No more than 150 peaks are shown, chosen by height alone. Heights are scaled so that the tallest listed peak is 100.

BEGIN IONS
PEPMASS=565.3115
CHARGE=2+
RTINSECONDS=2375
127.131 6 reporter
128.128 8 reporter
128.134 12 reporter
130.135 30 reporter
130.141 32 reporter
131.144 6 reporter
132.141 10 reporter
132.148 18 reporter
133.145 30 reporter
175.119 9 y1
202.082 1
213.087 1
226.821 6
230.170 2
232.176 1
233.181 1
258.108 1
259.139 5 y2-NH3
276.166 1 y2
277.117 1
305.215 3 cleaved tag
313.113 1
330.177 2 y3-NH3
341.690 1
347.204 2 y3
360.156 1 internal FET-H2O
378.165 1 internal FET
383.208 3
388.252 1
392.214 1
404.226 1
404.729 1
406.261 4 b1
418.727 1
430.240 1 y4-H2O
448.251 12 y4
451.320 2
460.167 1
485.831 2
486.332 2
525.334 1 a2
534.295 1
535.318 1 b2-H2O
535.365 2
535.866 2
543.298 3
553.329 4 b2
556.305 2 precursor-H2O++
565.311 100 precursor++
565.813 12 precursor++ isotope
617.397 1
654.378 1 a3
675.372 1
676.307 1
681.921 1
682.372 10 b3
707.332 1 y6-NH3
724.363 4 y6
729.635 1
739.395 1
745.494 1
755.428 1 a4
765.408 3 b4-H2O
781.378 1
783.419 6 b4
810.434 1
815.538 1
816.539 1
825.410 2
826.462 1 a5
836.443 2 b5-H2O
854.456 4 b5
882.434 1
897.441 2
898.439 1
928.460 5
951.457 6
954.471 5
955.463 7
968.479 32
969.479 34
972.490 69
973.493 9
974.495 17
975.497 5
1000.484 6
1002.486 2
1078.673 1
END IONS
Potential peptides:
  (+304.21)-TFETATR: confident
Mods: a TMTpro tag on the N-terminus | Elemental formula: C43[13C]7H81N11[15N]2O16 | Bonds covered: 6 of 6 | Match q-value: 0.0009 | Protein match: 3-deoxy-7-phosphoheptalonate synthase/chorismate mutase (aroAG, Q6MHQ5) | Residues: 227-233 | Residues the ladder does not order: none

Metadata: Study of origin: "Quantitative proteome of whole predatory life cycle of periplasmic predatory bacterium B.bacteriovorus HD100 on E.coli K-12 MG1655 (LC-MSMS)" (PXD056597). Taxon: Bdellovibrio bacteriovorus HD100. The sample: strain: HD100 and K-12 MG1655; material: cell pellet; genotype: wild type; medium: Ca/HEPES buffer. Proteolysis: trypsin. MS used: Orbitrap Fusion Lumos.